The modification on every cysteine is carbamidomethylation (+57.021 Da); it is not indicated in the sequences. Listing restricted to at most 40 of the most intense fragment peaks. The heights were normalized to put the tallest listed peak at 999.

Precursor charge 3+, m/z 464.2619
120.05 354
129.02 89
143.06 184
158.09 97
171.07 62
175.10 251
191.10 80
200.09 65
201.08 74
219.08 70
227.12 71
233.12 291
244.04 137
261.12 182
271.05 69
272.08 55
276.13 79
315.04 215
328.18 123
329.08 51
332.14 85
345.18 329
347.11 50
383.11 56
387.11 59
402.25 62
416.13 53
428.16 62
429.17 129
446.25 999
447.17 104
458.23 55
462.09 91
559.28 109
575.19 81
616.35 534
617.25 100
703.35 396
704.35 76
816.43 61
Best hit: IFAGADLSGITGIR, firm
Modified residues: none
Chemical formula: C62H103N17O19
Precursor mass error: +1.6 ppm
Intensity explained: 72%
Bonds covered: 9 of 13
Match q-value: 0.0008
Order not shown by the fragments: I1-F2, G4-D6, G12-I13
Peak annotations: 446.25 (y4), 616.35 (y6), 703.35 (y7), 120.05 (immonium F), 345.18 (y3), 233.12 (a2), 175.10 (y1), 261.12 (b2), 429.17 (y4-NH3), 328.18 (y3-NH3), 559.28 (y5), 447.17 (y4 M+1), 617.25 (y6 M+1), 158.09 (y1-NH3), 332.14 (b3), 575.19 (b6), 704.35 (y7 M+1), 428.16 (y4-H2O), 816.43 (y8)

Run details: Protein digestion was performed with trypsin. The peptide ions were fragmented by HCD. Fragment m/z values are accurate only to about 0.5.